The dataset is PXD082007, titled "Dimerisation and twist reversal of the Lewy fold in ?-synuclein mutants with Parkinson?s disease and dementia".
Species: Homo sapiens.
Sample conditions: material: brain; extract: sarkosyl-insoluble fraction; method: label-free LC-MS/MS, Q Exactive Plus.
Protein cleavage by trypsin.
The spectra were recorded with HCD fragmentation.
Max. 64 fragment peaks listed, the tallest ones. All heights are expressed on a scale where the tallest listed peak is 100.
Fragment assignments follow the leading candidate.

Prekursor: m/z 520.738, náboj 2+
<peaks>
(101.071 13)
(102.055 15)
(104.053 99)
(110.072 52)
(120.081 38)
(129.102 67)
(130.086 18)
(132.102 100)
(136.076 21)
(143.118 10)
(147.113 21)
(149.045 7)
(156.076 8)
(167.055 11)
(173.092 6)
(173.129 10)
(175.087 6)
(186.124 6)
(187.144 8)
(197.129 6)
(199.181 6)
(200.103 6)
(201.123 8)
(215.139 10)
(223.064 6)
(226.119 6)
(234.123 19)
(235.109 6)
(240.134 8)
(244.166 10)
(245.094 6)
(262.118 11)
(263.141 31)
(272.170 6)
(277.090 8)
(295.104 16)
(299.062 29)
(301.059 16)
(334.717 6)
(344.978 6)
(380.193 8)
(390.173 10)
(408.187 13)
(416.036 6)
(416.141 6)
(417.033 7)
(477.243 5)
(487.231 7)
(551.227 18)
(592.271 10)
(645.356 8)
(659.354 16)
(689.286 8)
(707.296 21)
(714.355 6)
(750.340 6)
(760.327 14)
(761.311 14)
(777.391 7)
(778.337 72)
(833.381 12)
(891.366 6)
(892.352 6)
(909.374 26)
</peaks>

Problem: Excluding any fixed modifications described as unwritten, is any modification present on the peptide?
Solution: No modification to report.

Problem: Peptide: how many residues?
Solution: The peptide has 9 residues.

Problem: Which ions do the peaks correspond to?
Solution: 104.053 (M immonium), 120.081 (F immonium), 132.102 (y1), 234.123 (int. FN-CO), 235.109 (int. SF), 262.118 (int. FN), 263.141 (y2), 416.141 (int. NDDA), 477.243 (b4), 592.271 (b5), 689.286 (b6-H2O), 707.296 (b6), 750.340 (a7), 760.327 (b7-H2O), 761.311 (b7-NH3), 778.337 (b7), 891.366 (b8-H2O), 892.352 (b8-NH3), 909.374 (b8)

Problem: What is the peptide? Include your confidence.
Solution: KSFNDDAML
Reliability: 99%
Competing matches: none in contention